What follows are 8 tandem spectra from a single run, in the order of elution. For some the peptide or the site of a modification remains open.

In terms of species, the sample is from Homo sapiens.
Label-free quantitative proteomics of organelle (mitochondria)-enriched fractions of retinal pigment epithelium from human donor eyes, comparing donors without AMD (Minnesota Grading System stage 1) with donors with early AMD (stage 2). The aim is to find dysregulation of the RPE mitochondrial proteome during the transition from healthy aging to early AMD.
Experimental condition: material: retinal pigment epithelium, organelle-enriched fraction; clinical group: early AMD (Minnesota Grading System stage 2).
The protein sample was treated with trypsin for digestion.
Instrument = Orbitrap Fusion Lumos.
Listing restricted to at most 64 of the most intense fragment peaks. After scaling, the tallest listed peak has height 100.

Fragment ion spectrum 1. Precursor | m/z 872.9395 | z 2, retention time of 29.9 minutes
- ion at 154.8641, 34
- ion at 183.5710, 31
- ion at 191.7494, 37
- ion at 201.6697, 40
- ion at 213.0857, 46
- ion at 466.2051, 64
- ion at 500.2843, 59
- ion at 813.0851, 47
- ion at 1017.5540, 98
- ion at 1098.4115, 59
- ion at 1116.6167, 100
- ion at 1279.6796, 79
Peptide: AQHEYVGPTTNFRPK [60%]
Peak identities:
b4: 466.2051
y9: 1017.5540
y10: 1116.6167
y11: 1279.6796

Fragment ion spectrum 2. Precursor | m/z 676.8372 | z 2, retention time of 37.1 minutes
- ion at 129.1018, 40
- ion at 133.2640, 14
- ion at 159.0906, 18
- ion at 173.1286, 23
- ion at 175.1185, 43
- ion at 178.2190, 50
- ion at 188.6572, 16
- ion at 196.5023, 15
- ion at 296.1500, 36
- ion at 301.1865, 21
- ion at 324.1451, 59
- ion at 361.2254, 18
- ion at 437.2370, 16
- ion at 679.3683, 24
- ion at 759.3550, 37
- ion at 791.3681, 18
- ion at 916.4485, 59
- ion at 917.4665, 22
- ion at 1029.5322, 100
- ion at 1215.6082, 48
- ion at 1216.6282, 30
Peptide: HWLENGAEIQR [90%]
Calculated mass: 1351.6633 Da
Backbone bonds with an ion: 4 of 10
Protein match: Aspartoacylase (ASPA, P45381)
Protein's organism: Homo sapiens
Peak identities:
imm(W): 159.0906
y1: 175.1185
a2: 296.1500
b2: 324.1451
y8: 916.4485
y9: 1029.5322
y10: 1215.6082

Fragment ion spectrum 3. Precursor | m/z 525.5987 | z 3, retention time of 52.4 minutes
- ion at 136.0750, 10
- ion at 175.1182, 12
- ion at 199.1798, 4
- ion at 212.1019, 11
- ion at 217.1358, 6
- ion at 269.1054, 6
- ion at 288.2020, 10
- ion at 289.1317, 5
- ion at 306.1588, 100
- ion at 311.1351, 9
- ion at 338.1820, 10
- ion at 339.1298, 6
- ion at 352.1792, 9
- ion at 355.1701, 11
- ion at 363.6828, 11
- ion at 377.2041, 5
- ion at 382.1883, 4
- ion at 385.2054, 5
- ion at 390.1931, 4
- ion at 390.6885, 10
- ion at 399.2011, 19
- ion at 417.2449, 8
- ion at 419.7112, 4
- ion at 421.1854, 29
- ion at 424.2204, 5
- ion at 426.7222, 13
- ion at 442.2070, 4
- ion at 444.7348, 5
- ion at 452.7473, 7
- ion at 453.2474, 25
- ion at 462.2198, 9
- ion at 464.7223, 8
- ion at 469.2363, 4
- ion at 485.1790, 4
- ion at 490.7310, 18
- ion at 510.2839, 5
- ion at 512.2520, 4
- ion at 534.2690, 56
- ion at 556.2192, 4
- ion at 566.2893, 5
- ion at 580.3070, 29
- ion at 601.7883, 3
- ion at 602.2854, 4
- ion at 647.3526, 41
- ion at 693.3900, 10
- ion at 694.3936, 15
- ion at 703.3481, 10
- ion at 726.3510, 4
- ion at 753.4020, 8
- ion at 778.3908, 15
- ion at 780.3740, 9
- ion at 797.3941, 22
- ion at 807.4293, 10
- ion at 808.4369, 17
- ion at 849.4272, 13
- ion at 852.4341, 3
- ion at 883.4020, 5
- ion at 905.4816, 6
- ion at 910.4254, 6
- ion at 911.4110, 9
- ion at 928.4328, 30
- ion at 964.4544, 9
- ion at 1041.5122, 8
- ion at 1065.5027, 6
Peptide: KIMHTDAMIIDMR [99%]
Calculated mass: 1573.7779 Da
Backbone bonds with an ion: 10 of 12
Protein match: Retinol-binding protein 3 (RBP3, P10745)
Protein's organism: Homo sapiens
Peak identities:
y1: 175.1182
int MH: 269.1054
y2-NH3: 289.1317
y2: 306.1588
b6-NH3++: 355.1701
b6++: 363.6828
int IMH: 382.1883
b7-H2O++: 390.1931
b7-NH3++: 390.6885
b7++: 399.2011
y3: 421.1854
b8++: 464.7223
int MHTD: 485.1790
b4: 510.2839
b9-H2O++: 512.2520
y4: 534.2690
y10++: 601.7883
y10++ iso1: 602.2854
y5: 647.3526
b6: 726.3510
y6: 778.3908
b7-NH3: 780.3740
b7: 797.3941
y7: 849.4272
b8-H2O: 910.4254
b8-NH3: 911.4110
b8: 928.4328
y8: 964.4544
b9: 1041.5122
y9: 1065.5027
Probable second peptide in the scan: SGPNIYELR (2+, m/z 524.77): y2 288.2020, y3 417.2449, b5 469.2363, y4 580.3070, y5 693.3900, y6 807.4293

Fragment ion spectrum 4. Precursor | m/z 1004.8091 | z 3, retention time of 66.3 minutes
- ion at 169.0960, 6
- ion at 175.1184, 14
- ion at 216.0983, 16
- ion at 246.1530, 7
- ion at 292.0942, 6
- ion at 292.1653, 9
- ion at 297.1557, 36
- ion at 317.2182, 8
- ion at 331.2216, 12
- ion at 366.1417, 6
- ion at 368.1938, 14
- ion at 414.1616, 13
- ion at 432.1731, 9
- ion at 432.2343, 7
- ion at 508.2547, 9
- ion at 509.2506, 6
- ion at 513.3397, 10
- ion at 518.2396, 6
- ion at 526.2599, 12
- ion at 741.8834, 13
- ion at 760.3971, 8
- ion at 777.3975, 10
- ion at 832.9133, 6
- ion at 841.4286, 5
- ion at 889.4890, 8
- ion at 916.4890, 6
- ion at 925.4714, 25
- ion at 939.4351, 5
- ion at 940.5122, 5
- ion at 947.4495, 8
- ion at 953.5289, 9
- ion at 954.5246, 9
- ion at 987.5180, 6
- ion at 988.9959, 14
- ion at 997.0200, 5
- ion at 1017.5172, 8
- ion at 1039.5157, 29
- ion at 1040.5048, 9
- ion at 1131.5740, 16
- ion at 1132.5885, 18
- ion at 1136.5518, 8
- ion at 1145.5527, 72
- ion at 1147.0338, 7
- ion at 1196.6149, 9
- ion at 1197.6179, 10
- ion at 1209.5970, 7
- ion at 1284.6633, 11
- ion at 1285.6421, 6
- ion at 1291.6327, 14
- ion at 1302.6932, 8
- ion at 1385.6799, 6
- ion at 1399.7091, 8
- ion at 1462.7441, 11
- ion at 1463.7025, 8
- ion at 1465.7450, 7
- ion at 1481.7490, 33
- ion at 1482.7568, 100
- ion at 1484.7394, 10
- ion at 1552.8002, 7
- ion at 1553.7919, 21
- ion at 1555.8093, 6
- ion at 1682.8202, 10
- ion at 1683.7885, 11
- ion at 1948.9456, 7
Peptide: SQSEYKPDTPQSGLEYSGIQELEDRR [90%]
Calculated mass: 3011.4108 Da
Backbone bonds with an ion: 9 of 25
Protein match: Serine/threonine-protein kinase N2 (PKN2, Q16513)
Protein's organism: Homo sapiens
Peak identities:
y1: 175.1184
b2: 216.0983
y2: 331.2216
b4-H2O: 414.1616
b4: 432.1731
y14++: 832.9133
y17++: 988.9959
y18++: 1039.5157
y20-H2O++: 1136.5518
y20++: 1145.5527
y21++: 1209.5970
Probable second peptide in the scan: SAPAQAPTSGADLSAHLWAR (2+, m/z 1004.00): y3 432.2343, b6 526.2599, y8 953.5289, y11 1196.6149, y14 1481.7490

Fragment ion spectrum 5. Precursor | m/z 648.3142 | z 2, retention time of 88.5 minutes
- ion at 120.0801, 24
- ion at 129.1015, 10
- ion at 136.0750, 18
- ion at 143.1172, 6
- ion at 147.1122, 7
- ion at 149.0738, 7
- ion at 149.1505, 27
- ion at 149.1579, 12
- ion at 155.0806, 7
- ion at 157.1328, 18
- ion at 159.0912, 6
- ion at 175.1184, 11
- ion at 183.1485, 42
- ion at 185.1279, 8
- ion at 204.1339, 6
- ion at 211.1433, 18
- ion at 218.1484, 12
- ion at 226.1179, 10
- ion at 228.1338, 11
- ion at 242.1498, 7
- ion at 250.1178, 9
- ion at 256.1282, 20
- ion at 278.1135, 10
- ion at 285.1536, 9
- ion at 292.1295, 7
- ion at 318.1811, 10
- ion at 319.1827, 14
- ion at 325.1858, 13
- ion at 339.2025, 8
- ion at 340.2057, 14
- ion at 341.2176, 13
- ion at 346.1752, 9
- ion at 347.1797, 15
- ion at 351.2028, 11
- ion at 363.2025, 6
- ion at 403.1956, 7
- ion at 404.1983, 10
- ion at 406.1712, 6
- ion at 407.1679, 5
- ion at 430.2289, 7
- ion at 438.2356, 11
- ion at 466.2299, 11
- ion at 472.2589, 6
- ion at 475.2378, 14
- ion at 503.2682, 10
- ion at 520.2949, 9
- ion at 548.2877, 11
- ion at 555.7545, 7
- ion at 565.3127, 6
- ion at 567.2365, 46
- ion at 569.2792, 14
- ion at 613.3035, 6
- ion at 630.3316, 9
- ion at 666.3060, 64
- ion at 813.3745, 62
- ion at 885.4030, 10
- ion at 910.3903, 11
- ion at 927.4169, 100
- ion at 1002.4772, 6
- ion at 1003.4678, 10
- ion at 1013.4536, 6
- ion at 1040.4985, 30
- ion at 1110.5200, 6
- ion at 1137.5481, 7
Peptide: TGPLNFVTC[+57.0215]MR [99%]
Calculated mass: 1294.6162 Da
Backbone bonds with an ion: 7 of 10
Protein match: Ester hydrolase C11orf54 (C11orf54, Q9H0W9)
Protein's organism: Homo sapiens
Peak identities:
imm(F): 120.0801
int GP: 155.0806
y1: 175.1184
int PL-CO: 183.1485
int PL: 211.1433
a3: 228.1338
b3: 256.1282
int PLN: 325.1858
b4-H2O: 351.2028
b5-NH3: 466.2299
y4: 567.2365
y9++: 569.2792
b6-NH3: 613.3035
y5: 666.3060
y6: 813.3745
y7-NH3: 910.3903
y7: 927.4169
y8: 1040.4985
y9: 1137.5481

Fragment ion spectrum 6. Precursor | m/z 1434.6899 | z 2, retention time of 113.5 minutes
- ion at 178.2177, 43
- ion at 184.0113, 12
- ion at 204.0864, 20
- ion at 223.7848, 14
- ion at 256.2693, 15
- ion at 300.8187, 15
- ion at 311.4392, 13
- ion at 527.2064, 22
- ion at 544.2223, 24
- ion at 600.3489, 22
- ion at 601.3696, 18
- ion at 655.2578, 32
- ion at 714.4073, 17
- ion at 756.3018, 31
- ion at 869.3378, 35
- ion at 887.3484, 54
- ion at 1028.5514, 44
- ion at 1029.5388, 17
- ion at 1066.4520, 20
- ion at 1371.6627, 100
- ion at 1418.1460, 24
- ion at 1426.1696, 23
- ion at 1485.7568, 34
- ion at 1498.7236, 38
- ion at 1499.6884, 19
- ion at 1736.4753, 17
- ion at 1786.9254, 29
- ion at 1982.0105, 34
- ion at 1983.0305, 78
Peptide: C[+57.0215]QTHQTMPVTSILPMDVSQNPLASGR [90%]
Calculated mass: 2867.3728 Da
Backbone bonds with an ion: 7 of 25
Protein match: Visual pigment-like receptor peropsin (RRH, O14718)
Protein's organism: Homo sapiens
Peak identities:
b4: 527.2064
y6: 600.3489
b5: 655.2578
b6: 756.3018
b7-H2O: 869.3378
b7: 887.3484
y10: 1028.5514
b9-NH3: 1066.4520
y13: 1371.6627
precursor-NH3++: 1426.1696
y19: 1982.0105
y19 iso1: 1983.0305

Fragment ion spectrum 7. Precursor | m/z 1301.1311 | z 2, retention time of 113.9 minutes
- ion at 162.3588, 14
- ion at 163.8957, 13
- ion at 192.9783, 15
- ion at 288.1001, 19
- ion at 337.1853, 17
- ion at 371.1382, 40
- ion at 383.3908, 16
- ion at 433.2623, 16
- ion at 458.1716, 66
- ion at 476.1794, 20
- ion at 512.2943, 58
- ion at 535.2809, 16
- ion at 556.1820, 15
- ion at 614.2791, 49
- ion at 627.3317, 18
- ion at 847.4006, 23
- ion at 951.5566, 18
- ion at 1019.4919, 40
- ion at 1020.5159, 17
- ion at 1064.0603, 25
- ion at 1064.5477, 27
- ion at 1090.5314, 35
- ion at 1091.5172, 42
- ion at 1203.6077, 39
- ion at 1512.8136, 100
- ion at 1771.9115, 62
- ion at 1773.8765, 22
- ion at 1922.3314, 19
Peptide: [+42.0106]-MNTSPGTVGSDPVILATAGYDHTVR [90%]
Calculated mass: 2600.2541 Da
Backbone bonds with an ion: 10 of 24
Protein match: Target of rapamycin complex subunit LST8 (MLST8, Q9BVC4)
Protein's organism: Homo sapiens
Peak identities:
b2: 288.1001
b3-H2O: 371.1382
b4-H2O: 458.1716
b4: 476.1794
y4: 512.2943
y5: 627.3317
y7: 847.4006
y9: 1019.4919
y10: 1090.5314
y11: 1203.6077
y14: 1512.8136
y17: 1771.9115

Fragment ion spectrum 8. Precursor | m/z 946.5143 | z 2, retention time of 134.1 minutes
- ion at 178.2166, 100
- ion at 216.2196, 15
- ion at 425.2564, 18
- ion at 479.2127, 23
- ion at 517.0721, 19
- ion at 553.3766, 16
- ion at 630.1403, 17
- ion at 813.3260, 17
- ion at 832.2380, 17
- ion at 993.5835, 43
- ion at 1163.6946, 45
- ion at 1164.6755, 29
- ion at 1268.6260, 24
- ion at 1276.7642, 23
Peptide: IGSDQDLGIELLNVLHR [90%]
Calculated mass: 1891.0163 Da
Backbone bonds with an ion: 4 of 16
Protein match: HEAT repeat-containing protein 5A (HEATR5A, Q86XA9)
Protein's organism: Homo sapiens
Peak identities:
y3: 425.2564
y8: 993.5835
y10: 1163.6946
y11: 1276.7642